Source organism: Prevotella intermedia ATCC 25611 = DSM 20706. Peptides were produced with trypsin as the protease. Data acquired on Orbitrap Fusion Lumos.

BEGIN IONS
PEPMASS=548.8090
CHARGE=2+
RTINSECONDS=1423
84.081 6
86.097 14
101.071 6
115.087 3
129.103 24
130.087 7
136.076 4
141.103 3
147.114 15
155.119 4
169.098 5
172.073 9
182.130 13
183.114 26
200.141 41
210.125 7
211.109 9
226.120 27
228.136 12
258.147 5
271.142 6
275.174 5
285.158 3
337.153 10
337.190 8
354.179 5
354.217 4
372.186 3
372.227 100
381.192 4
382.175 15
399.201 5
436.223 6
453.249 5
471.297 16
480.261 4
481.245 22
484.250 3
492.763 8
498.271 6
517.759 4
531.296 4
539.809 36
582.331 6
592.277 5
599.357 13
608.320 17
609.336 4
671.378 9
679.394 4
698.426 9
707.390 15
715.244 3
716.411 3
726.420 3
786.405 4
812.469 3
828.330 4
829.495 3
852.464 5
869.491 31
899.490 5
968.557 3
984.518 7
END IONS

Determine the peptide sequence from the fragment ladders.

Neutral precursor mass: 1095.603 Da, from m/z 548.8090 at charge 2+.

Take water plus a proton (19.018) as the start and read the y series from the C-terminus:
y1 147.114: +128.096 = K
y2 275.174: +128.060 = Q
y3 372.227: +97.053 = P
y4 471.297: +99.070 = V
y5 599.357: +128.060 = Q
y6 698.426: +99.069 = V
y7 812.469: +114.043 = N
y8 869.491: +57.022 = G
y9 968.557: +99.066 = V
The last y ion falls 128.05 short of MH+, which corresponds to Q

Starting from a proton (1.007), the b series reads from the N-terminus:
b2 228.136: +227.129 = a mass that would fit A + R, or L/I + N, or Q + V
b3 285.158: +57.022 = G
b4 399.201: +114.043 = N
b5 498.271: +99.070 = V

Assigned peptide QVGNVQVPQK, theoretical mass 1095.604 Da.

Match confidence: high
Explained peaks:
  372.227 y3+
  200.141 a2+
  539.809 precursor-H2O++
  869.491 y8+
  226.120 internal-PQ
  129.103 y1-H2O+
  481.245 b5-NH3+
  608.320 b6-H2O+
  471.297 y4+
  707.390 b7-H2O+
  382.175 b4-NH3+
  147.114 y1+
  599.357 y5+
  228.136 b2+
  211.109 b2-NH3+
  172.073 internal-GN
  698.426 y6+
  130.087 y1-NH3+
  210.125 b2-H2O+
  271.142 internal-VGN
  84.081 immonium K-NH3
  582.331 y5-NH3+
  498.271 b5+
  101.071 a1+
  399.201 b4+
  852.464 y8-NH3+
  275.174 y2+
  453.249 internal-QVPQ
  258.147 y2-NH3+
  354.217 y3-H2O+
  480.261 b5-H2O+
  381.192 b4-H2O+
  812.469 y7+
  968.557 y9+
  285.158 b3+